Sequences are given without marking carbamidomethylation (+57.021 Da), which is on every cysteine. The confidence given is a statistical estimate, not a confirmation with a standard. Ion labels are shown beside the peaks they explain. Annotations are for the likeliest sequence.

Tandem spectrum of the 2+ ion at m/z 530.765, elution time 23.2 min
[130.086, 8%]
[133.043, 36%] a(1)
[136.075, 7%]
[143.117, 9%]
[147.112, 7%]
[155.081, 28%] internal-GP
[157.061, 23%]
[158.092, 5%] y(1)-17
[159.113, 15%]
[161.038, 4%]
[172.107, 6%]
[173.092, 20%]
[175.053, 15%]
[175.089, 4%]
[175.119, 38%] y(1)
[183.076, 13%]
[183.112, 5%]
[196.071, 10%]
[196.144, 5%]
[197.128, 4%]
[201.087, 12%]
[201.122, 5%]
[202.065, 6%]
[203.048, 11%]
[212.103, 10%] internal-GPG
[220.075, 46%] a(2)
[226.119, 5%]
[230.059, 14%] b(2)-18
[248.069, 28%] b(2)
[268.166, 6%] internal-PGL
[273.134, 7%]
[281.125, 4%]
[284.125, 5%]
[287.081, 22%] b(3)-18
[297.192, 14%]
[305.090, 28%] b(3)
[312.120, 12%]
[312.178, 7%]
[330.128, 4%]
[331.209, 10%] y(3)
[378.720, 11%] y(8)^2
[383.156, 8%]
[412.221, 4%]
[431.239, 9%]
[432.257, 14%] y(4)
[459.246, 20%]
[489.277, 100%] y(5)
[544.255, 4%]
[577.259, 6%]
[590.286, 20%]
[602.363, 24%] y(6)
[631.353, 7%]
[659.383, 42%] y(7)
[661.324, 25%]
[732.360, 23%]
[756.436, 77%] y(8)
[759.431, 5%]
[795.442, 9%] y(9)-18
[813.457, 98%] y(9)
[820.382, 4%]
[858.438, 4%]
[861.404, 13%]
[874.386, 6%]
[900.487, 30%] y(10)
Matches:
- CSGPGLGTGVR (confidence 0.99)
PTMs: only the fixed ones
Share of listed intensity explained: 62%
Cleavages seen: 9 of 10
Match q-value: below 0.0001
Source protein: Filamin-C (Flnc, Q8VHX6)
Order not fixed by the main ion series: G9-V10

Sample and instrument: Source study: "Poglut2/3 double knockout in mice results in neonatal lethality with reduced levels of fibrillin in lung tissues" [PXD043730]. The sample under study is from Mus musculus. The proteins underwent trypsin digestion. Instrument: Q Exactive, HCD.